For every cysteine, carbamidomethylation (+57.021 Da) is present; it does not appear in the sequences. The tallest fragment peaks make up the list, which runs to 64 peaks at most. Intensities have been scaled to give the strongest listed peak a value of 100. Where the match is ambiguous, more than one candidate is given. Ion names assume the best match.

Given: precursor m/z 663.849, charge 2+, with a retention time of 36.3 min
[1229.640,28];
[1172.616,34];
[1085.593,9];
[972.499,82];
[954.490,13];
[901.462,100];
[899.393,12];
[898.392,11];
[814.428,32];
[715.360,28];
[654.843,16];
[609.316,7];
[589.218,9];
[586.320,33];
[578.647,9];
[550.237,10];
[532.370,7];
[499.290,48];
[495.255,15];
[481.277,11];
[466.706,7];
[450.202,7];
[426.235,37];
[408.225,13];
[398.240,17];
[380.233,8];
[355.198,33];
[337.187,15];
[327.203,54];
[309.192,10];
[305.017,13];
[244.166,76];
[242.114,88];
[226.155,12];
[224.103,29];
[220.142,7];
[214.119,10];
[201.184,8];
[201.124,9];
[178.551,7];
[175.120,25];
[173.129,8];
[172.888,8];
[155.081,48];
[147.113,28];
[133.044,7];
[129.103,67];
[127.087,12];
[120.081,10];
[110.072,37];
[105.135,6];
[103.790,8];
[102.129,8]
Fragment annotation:
m/z 127.087: a2
m/z 129.103: y1-H2O
m/z 147.113: y1
m/z 155.081: b2
m/z 173.129: internal SL-CO
m/z 201.124: internal SL
m/z 214.119: a3
m/z 224.103: b3-H2O
m/z 226.155: y2-H2O
m/z 242.114: b3
m/z 244.166: y2
m/z 327.203: y3-H2O
m/z 337.187: b4-H2O
m/z 355.198: b4
m/z 398.240: a5
m/z 408.225: b5-H2O
m/z 426.235: b5
m/z 481.277: y5-H2O
m/z 495.255: b6-H2O
m/z 499.290: y5
m/z 586.320: y6
m/z 654.843: precursor-H2O²⁺
m/z 715.360: y7
m/z 814.428: y8
m/z 901.462: y9
m/z 954.490: y10-H2O
m/z 972.499: y10
m/z 1085.593: y11
m/z 1172.616: y12
m/z 1229.640: y13
Best candidate: PGSLASVESPGTPK
Certainty: 0.99
Calculated mass: 1325.6827 Da | Bond coverage: 11 of 13 | Protein match: Mitotic interactor and substrate of PLK1 (MISP, Q8IVT2) | Taxon: Homo sapiens | Neutral mass: 1325.683 Da | Order not shown by the fragments: P10-T12

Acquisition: Organism(s): Homo sapiens. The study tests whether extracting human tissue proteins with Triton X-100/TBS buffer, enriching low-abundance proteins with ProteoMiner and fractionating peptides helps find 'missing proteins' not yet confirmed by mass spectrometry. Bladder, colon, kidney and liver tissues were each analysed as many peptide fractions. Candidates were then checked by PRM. Experimental condition: material: kidney tissue; method: LC-MS/MS, Q Exactive HF. The data were collected using HCD fragmentation.